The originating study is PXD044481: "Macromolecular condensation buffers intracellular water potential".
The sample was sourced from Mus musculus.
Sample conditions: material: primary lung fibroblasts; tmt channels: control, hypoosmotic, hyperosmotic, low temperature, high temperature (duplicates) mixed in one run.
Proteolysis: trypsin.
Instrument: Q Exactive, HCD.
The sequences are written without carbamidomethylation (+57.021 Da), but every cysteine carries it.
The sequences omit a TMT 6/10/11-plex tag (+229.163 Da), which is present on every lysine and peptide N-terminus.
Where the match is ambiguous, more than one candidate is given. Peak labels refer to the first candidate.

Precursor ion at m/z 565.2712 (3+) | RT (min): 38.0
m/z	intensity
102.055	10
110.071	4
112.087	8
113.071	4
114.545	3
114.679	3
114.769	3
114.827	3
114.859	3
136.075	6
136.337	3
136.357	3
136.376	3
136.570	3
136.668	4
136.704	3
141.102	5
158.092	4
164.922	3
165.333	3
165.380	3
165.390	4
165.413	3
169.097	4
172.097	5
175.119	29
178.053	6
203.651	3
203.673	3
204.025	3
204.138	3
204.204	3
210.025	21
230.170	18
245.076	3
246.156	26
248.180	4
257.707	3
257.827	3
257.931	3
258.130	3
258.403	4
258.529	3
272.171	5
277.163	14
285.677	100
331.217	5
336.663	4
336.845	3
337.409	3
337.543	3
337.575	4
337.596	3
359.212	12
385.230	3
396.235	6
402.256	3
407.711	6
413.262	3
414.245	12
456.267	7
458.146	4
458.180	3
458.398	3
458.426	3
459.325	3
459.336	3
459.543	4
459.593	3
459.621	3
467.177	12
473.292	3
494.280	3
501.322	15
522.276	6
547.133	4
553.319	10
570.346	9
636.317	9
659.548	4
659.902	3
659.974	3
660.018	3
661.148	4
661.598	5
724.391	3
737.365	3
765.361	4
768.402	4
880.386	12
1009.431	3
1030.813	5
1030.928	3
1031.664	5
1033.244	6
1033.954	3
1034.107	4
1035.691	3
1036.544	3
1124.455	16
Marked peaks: 175.119 y1 +R | 331.217 y2 +R | 402.256 y3 +A | 473.292 y4 +A | 570.346 y5 +P | 285.677 y5^2 | 407.711 y7^2 +ED | 359.212 b1 +E | 522.276 b2 +Y | 636.317 b3 +N | 765.361 b4 +E | 880.386 b5 +D | 1009.431 b6 +E | 1124.455 b7 +D | 158.092 y1-NH3 | 385.230 y3-NH3 | 456.267 y4-NH3 | 553.319 y5-NH3 | 277.163 y5-NH3^2 | 494.280 a2 | 737.365 a4 | 141.102 int. PA-CO | 169.097 int. PA | 245.076 int. ED | 396.235 int. PAAR | 102.055 immonium E | 112.087 immonium R-NH3 | 136.075 immonium Y | 230.170 intact tag
Top hit: EYNEDEDPAARR, 0.99
Modifications: only the fixed ones
Elemental formula: C67[13C]4H109N20[15N]O27
Monoisotopic mass: 1692.7906 Da
Explained intensity: 51%
Bond coverage: 11 of 11
Protein match: Protein Red (Ik, Q9Z1M8)
Protein positions: 63-74
Order taken from the database: none